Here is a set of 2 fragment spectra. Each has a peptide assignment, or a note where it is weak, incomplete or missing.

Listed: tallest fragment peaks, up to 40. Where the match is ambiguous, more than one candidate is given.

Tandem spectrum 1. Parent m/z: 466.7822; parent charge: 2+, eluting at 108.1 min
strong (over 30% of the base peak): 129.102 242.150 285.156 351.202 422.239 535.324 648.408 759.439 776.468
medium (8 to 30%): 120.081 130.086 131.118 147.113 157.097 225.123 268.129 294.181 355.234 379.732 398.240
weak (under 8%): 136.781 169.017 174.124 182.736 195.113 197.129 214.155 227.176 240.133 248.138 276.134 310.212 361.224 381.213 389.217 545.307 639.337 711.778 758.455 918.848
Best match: [+43.0058]-LQLIAGFK
How sure: highly likely
Close rivals: none close
Matched intensity: 87%
Bond coverage: 7 of 7
Order taken from the database: none
Fragment assignments: imm F (120.081); a1 (129.102); y1-NH3 (130.086); y1 (147.113); b1 (157.097); internal QL-CO (214.155); internal LI (227.176); internal QL (242.150); b2-NH3 (268.129); internal AGF (276.134); b2 (285.156); y2 (294.181); y3 (351.202); internal QLI (355.234); b3-NH3 (381.213); internal IAGF (389.217); b3 (398.240); y4 (422.239); y5 (535.324); y6 (648.408); y7-NH3 (759.439); y7 (776.468)

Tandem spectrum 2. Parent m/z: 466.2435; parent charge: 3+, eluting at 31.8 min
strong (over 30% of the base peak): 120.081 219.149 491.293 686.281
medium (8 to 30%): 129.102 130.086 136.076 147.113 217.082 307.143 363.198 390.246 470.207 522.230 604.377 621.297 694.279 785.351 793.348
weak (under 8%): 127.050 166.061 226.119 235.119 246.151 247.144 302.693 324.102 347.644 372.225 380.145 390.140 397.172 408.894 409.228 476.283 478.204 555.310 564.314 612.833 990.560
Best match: [+57.0215]-DPHATDVITSRK
How sure: more likely than not
Close rivals: D[+57.0215]PHATDVITSRK (less likely)
The fragments leave the site open.
Fragment assignments for the leading candidate: y1-H2O (129.102); y1-NH3 (130.086); y1 (147.113); internal TD (217.082); internal PH (235.119); y4 2+ (246.151); y5 2+ (302.693); b6 2+ (347.644); y3 (390.246); b7 2+ (397.172); y11 3+ (408.894); y11 3+ 13C (409.228); b4 (478.204); y4 (491.293); internal PHATD (522.230); y10-H2O 2+ (555.310); y10 2+ (564.314); y5 (604.377); y11 2+ (612.833); internal PHATDV (621.297); b6 (694.279); b7 (793.348); y9 (990.560)

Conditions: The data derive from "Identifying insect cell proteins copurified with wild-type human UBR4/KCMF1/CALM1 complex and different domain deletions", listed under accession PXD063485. The origin of the sample is Trichoplusia ni. Conditions of this sample: strain: High Five cells; material: purified recombinant human UBR4/KCMF1/CALM1 complex with copurified insect proteins; extract: HisTrap affinity and size-exclusion purification. The sample was digested using trypsin. Acquisition details: instrument Orbitrap Exploris 480, fragmentation HCD.